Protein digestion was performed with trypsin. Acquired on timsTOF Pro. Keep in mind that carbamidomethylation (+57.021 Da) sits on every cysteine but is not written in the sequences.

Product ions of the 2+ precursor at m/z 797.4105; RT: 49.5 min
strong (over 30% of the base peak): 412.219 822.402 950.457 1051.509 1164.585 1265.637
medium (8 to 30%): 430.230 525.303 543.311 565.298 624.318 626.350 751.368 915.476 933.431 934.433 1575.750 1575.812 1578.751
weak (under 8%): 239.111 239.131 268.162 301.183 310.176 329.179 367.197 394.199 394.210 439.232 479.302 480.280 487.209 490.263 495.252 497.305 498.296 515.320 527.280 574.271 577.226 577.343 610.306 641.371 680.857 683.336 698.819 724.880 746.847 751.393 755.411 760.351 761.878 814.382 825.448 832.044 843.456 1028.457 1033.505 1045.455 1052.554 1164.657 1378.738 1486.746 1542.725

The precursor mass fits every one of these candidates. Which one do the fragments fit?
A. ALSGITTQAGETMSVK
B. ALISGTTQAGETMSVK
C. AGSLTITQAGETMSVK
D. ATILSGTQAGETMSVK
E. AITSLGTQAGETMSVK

Answer: C

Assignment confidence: 0.99
Ions assigned: a(4) at 301.183 | b(4) at 329.179 | b(5)-H2O at 412.219 | b(5) at 430.230 | a(6) at 515.320 | b(6)-H2O at 525.303 | b(6) at 543.311 | y(5) at 565.298 | y(12)-H2O++ at 624.318 | b(7)-H2O at 626.350 | y(13)-H2O++ at 680.857 | y(14)-NH3++ at 724.880 | y(7) at 751.368 | y(15)++ at 761.878 | y(8) at 822.402 | b(9)-H2O at 825.448 | b(9) at 843.456 | y(9)-NH3 at 933.431 | y(9)-NH3 iso1 at 934.433 | y(9) at 950.457 | y(10)-H2O at 1033.505 | y(10) at 1051.509 | y(11) at 1164.585 | y(12) at 1265.637 | y(13) at 1378.738